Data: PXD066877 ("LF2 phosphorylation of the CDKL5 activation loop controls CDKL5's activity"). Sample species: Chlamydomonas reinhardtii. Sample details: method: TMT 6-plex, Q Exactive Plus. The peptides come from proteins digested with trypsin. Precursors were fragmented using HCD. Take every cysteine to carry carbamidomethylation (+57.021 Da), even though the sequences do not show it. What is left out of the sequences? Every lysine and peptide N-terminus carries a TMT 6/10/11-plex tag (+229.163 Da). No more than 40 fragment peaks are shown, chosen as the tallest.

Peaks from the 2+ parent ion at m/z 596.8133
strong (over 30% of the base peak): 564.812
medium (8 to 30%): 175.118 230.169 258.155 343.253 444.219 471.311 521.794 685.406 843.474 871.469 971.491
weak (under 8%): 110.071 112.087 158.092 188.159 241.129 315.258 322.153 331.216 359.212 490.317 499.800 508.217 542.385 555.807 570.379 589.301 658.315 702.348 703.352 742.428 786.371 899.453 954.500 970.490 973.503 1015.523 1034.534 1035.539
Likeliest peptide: LQVDGEM(ox)R
Certainty: near certain
Modifications: oxidation on M7
Theoretical neutral mass: 1191.6121 Da
Backbone bonds with an ion: 7 of 7
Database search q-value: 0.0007
Precursor neutral mass: 1191.612 Da
Stretches of unproven order: none
Matched peaks:
mz,ion
564.812,parent-CH4SO 2+
444.219,y4-CH4SO
685.406,b4
230.169,whole tag
258.155,y2-CH4SO
871.469,b6
175.118,y1
471.311,b2
343.253,b1
843.474,a6
742.428,b5
315.258,a1
786.371,y7-CH4SO
570.379,b3
158.092,y1-NH3
322.153,y2
542.385,a3
658.315,y6-CH4SO
508.217,y4
112.087,immonium R-NH3